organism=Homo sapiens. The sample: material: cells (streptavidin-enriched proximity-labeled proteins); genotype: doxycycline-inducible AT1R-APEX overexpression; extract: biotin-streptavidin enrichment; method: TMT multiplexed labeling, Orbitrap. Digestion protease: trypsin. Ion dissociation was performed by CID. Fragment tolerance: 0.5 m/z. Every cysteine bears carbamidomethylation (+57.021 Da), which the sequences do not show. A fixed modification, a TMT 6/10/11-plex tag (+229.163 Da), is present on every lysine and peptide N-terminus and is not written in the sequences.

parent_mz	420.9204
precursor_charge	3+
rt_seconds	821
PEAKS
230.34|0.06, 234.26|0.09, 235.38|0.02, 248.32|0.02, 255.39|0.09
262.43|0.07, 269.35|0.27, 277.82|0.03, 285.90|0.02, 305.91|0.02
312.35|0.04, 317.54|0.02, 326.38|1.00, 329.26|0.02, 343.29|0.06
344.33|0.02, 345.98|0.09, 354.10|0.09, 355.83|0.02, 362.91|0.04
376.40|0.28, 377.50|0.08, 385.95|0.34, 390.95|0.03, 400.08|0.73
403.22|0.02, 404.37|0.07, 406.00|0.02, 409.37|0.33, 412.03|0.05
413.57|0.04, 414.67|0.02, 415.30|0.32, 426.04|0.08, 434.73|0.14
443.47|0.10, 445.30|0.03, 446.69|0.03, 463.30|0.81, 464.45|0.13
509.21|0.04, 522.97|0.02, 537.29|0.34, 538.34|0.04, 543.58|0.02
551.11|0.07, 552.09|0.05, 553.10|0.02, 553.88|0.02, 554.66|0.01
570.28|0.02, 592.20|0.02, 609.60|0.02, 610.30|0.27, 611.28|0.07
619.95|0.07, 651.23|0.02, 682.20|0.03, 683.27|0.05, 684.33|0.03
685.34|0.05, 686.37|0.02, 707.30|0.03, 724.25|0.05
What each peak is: 326.38 = b(4)²⁺, 415.30 = parent-H2O³⁺, 376.40 = y(1), 610.30 = y(3), 434.73 = b(6)-NH3²⁺ or b(6)-H2O²⁺, 443.47 = b(6)²⁺, 377.50 = y(1) 13C, 611.28 = y(3) 13C
Putative IDs:
  NGHLSFK (moderate)
Measured neutral mass: 1259.739 Da